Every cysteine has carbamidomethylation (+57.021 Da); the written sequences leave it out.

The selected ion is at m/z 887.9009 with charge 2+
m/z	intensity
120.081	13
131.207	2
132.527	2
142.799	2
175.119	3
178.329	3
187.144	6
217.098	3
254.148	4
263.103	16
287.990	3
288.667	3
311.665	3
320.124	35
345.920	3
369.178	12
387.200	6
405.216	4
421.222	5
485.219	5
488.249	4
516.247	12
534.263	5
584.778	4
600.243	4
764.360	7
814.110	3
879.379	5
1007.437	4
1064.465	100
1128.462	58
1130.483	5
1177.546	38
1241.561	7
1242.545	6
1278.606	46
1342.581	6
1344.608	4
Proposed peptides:
#1 FN(deam)GLTIGQDEVDYM(ox)R 98%
Modified residues: deamidation on N2 and oxidation on M14
Formula: C76H115N19O28S
Error: -0.4 ppm
Intensity explained: 71%
Organism: Trichoplusia ni
Observed mass: 1773.787 Da
Explained peaks: 120.081 [F immonium] | 175.119 [y1] | 263.103 [b2] | 320.124 [b3] | 421.222 [y3-CH4SO] | 485.219 [y3] | 516.247 [b5-H2O] | 534.263 [b5] | 600.243 [y4] | 764.360 [y6-CH4SO] | 879.379 [parent-NH3++] | 1007.437 [y8-CH4SO] | 1064.465 [y9-CH4SO] | 1128.462 [y9] | 1177.546 [y10-CH4SO] | 1241.561 [y10] | 1342.581 [y11]

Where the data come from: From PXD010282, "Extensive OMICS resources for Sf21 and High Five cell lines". The study's record names Spodoptera frugiperda and Trichoplusia ni. Experimental condition: strain: High Five; material: cells; extract: tryptic peptides, high pH reversed-phase prefractionated; method: MaxQuant Andromeda peak list, HCD FTMS. Digestion was done with trypsin. The software merged each recognised isotope cluster into one peak at charge 1.